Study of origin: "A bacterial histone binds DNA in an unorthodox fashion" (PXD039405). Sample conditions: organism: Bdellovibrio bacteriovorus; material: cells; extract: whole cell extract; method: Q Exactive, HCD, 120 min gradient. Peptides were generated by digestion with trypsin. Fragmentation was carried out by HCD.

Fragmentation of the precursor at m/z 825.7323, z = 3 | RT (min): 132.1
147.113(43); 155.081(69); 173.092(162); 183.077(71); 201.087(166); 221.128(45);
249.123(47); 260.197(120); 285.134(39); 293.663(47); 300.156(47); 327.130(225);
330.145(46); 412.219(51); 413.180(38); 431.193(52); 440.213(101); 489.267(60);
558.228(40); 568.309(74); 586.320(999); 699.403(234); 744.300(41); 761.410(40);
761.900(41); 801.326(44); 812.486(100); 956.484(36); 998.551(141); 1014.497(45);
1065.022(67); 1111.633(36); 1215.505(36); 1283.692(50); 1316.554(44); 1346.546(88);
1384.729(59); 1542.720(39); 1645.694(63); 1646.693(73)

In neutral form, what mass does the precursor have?
The m/z less the proton mass (1.00728), all multiplied by 3, is 2474.175 Da.

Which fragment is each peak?
147.113: y1 +K
260.197: y2 +L
489.267: y5 +GGD
586.320: y6 +P
293.663: y6^2
699.403: y7 +L
812.486: y8 +I
998.551: y10 +GE
1111.633: y11 +I
1283.692: y13 +GD
1384.729: y14 +T
956.484: y18^2
201.087: b2 +EA
568.309: y6-H2O
183.077: b2-H2O
330.145: b3-H2O
431.193: b4-H2O
1346.546: b12-H2O
1645.694: b15-H2O
173.092: a2
155.081: int(PG)
221.128: int(FT-CO)
249.123: int(FT)
285.134: int(FH)
300.156: int(IGE)
327.130: int(PGGD)
440.213: int(PGGDL)
1646.693: b15-H2O 13C

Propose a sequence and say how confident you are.
EAFTDGWFHTGDIGEILPGGDLK (confident)

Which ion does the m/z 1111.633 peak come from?
At m/z 1111.633: y11, corresponding to the last 11 residues (IGEILPGGDLK), charge 1+.

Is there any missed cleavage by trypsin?
Missed sites: 0.